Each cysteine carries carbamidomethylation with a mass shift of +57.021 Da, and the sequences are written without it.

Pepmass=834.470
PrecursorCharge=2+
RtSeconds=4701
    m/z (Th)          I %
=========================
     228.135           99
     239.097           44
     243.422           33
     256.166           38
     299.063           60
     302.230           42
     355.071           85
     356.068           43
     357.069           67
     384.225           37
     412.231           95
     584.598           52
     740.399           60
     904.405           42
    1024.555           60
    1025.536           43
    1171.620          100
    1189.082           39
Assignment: GVVQLFNAVQK[+72.0211]HQK - 0.40; something unlisted - 0.60
Neutral mass: 1666.925 Da
Fragment assignments: b3 = 256.166, b4 = 384.225, y3 = 412.231, y5 = 740.399, y8 = 1024.555, y9 = 1171.620

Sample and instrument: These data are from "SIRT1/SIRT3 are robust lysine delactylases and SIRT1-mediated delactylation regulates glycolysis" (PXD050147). The specimen is from Homo sapiens. Conditions of this sample: strain: HepG2; material: cells; health: hepatoblastoma; genotype: wild type; extract: lysine lactylation peptide enrichment (pan anti-Kla). Digest: trypsin. Instrument: Q Exactive HF; fragmentation: HCD.